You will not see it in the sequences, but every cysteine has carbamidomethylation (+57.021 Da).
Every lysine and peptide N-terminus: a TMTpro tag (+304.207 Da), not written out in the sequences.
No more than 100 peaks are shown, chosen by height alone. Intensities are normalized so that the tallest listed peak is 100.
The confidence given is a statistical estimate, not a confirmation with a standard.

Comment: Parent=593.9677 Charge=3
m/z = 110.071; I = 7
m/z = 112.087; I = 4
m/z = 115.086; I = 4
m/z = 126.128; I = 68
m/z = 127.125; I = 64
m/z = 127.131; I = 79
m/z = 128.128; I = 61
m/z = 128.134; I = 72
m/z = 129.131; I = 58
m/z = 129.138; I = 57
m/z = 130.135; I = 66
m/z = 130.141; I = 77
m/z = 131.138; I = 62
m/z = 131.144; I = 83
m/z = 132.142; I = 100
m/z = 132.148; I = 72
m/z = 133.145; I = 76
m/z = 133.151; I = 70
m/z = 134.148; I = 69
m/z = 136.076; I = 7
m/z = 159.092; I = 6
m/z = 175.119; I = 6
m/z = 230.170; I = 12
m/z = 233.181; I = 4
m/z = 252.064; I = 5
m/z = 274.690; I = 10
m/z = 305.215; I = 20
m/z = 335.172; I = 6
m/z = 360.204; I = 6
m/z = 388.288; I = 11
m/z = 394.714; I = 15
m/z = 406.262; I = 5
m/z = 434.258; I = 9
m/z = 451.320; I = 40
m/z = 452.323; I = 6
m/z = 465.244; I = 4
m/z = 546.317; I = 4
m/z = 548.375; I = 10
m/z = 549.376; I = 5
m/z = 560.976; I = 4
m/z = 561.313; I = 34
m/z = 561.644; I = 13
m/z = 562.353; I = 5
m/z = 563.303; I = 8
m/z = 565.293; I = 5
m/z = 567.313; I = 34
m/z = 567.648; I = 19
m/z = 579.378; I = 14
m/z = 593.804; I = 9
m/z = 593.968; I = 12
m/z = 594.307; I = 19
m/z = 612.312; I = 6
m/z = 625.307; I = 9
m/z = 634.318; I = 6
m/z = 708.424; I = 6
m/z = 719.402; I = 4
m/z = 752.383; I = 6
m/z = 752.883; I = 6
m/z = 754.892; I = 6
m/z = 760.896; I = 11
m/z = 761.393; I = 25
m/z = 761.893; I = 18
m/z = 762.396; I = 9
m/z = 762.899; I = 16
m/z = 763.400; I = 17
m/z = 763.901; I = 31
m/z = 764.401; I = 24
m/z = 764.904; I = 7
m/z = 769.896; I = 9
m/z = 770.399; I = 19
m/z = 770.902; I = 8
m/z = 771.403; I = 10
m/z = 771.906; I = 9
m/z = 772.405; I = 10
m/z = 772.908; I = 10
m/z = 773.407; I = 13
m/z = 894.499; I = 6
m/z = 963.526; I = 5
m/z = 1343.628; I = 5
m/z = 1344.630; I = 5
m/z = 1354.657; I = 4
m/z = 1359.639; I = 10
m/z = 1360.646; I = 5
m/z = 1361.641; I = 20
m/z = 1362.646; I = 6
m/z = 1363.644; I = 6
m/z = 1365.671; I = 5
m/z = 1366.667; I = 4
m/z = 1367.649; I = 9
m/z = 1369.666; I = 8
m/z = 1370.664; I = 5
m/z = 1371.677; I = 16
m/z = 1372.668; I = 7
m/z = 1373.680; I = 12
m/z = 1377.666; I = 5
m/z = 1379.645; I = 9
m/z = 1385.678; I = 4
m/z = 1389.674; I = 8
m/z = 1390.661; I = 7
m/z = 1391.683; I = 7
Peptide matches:
  EERS(ph)WEQK | firm, 99%
Modified residues: phosphorylation on S4; Elemental formula: C62[13C]14H121N16[15N]4O26P; Precursor error: -2.1 ppm; Bonds covered: 7 of 7; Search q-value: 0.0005; Protein match: Hsp90 co-chaperone Cdc37 (CDC37, Q16543); Residues: 94-101; Organism: Homo sapiens; Observed mass: 1778.881 Da; Order not shown by the fragments: none
Marked peaks:
451.32: y1 +K
579.38: y2 +Q
708.42: y3 +E
894.50: y4 +W
434.26: b1 +E
563.30: b2 +E
719.40: b3 +R
360.20: b3²⁺
562.35: y2-NH3
963.53: y5-H3PO4
394.71: b4-H3PO4²⁺
406.26: a1
561.31: precursor-H3PO4³⁺
593.97: precursor³⁺
112.09: immonium R-NH3
159.09: immonium W
305.22: cleaved tag
126.13: reporter ion
127.13: reporter ion
127.13: reporter ion
128.13: reporter ion
128.13: reporter ion
129.13: reporter ion
129.14: reporter ion
130.14: reporter ion
130.14: reporter ion
131.14: reporter ion
131.14: reporter ion
132.14: reporter ion
132.15: reporter ion
133.15: reporter ion
133.15: reporter ion
134.15: reporter ion
452.32: y1 iso1
561.64: precursor-H3PO4³⁺ iso1
594.31: precursor³⁺ iso1

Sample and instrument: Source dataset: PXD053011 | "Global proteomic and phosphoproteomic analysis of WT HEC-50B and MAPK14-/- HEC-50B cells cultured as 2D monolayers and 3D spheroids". The sample comes from Homo sapiens. Sample details: strain: HEC-50B; material: cells; time: 12 days culture; extract: phosphopeptides (Fe-NTA enrichment); mixed conditions: wild type and MAPK14 knockout, 2D monolayer and 3D spheroid; fraction: 2. The protease used was trypsin. Instrument used: Orbitrap Exploris 480. Fragmentation used: HCD.